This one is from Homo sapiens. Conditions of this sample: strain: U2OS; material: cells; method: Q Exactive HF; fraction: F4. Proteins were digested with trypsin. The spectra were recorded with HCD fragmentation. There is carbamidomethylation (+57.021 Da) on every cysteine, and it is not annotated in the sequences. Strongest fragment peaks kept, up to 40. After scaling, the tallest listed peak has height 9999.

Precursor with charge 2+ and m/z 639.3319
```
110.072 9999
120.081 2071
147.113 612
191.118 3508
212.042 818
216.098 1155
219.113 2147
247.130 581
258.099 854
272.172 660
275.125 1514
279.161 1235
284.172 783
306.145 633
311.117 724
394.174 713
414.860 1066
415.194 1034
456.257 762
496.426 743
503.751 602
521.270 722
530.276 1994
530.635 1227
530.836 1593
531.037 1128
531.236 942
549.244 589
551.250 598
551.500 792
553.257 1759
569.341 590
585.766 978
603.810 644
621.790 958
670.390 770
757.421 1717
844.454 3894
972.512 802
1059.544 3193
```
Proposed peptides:
  AFSQSSTLTAHK: 99%
Modifications: none; Elemental formula: C55H88N16O19; Theoretical neutral mass: 1276.6412 Da; Bond coverage: 10 of 11; Measured neutral mass: 1276.649 Da; Residues whose order the peaks leave open: T9-A10
Ions assigned: 147.11 y1+ | 284.17 y2+ | 456.26 y4+ | 569.34 y5+ | 670.39 y6+ | 757.42 y7+ | 844.45 y8+ | 972.51 y9+ | 1059.54 y10+ | 530.28 y10++ | 603.81 y11++ | 219.11 b2+ | 306.15 b3+ | 521.27 y10-H2O++ | 191.12 a2+ | 216.10 int SQ | 110.07 H immonium | 120.08 F immonium